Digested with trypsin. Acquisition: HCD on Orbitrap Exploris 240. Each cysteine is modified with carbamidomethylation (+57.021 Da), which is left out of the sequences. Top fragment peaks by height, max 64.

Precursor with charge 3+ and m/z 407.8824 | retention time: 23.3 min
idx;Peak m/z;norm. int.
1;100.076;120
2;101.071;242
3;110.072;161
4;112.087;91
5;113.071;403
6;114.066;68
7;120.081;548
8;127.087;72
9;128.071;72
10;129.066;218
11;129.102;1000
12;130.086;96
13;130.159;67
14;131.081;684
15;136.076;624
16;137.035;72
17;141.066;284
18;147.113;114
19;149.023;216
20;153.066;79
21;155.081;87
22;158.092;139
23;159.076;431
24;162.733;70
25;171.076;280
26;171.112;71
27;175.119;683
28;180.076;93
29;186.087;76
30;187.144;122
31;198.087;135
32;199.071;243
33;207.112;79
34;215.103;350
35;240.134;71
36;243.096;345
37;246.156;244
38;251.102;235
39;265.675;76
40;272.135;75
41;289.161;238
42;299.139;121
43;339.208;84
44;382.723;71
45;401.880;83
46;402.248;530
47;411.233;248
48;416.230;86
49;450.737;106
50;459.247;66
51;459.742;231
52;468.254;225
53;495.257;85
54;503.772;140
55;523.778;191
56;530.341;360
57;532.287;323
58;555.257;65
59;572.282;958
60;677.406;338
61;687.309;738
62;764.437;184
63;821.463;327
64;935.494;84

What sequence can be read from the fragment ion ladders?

The precursor ion (m/z 407.8824, charge 3+) has a neutral mass of 1220.625 Da.

With water plus a proton (19.018) as the starting point, the y ladder from the C-terminus reads:
y1 175.119: +156.101 = R
y2 289.161: +114.042 = N
y3 402.248: +113.087 = L/I
y4 530.341: +128.093 = K
y5 677.406: +147.065 = F
y6 764.437: +87.031 = S
y7 821.463: +57.026 = G
y8 935.494: +114.031 = N
From the last y ion to the intact peptide (MH+): 286.14 = residues left unassigned

Reading, N- to C-terminus: <gap 286.14>NGSFKLNR (unresolved stretches are given as masses). L = Leu or Ile.

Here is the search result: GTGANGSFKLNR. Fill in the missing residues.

286.14 = GTGA (calculated 286.128)
The peptide's calculated mass is 1220.626 Da.

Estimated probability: 0.99
Fragment matches: y1 at 175.119 | y2 at 289.161 | y3 at 402.248 | y4 at 530.341 | y4++ at 265.675 | y5 at 677.406 | y5++ at 339.208 | y6 at 764.437 | y6++ at 382.723 | y7 at 821.463 | y7++ at 411.233 | y8 at 935.494 | y8++ at 468.254 | y9++ at 503.772 | y10++ at 532.287 | b2 at 159.076 | y1-NH3 at 158.092 | y2-NH3 at 272.135 | y8-H2O++ at 459.247 | y8-NH3++ at 459.742 | y9-NH3++ at 495.257 | y10-NH3++ at 523.778 | b2-H2O at 141.066 | b3-H2O at 198.087 | a2 at 131.081 | precursor-H2O+++ at 401.880 | int(GA-CO) at 101.071 | int(GA) at 129.066 | int(AN) at 186.087 | imm R-NH3 at 112.087 | imm F at 120.081